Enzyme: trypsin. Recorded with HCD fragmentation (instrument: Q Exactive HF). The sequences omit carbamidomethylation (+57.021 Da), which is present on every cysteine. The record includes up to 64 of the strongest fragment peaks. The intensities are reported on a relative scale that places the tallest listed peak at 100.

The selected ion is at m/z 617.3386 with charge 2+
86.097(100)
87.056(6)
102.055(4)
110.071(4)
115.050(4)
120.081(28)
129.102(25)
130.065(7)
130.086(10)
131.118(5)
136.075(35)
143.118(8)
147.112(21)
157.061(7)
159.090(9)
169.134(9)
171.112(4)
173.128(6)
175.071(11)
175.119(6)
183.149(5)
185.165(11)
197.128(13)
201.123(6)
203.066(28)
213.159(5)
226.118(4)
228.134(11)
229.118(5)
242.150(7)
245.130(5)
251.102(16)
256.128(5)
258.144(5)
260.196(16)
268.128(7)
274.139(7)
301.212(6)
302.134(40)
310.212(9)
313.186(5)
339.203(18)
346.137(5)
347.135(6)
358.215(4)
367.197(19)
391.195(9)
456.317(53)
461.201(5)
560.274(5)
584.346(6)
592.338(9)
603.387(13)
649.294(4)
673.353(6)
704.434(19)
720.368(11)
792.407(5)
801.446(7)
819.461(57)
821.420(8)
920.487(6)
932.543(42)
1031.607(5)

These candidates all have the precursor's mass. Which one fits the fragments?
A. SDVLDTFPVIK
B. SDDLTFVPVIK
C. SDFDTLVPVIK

SDVLDTFPVIK, option A. Matching b and y ions: 10 for A, 5 for B and 5 for C.

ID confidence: 99%
Matched peaks: y1 147.112 | y2 260.196 | y4 456.317 | y5 603.387 | y6 704.434 | y7 819.461 | y8 932.543 | y9 1031.607 | b2 203.066 | b3 302.134 | y1-18 129.102 | y1-17 130.086 | y7-18 801.446 | a2 175.071 | a3 274.139 | internal PV-28 169.134 | internal VL-28 185.165 | internal PV 197.128 | internal LD-28 201.123 | internal VL 213.159 | internal LD 229.118 | internal PVI 310.212 | internal DTFP 461.201 | Imm-L/I 86.097 | Imm-F 120.081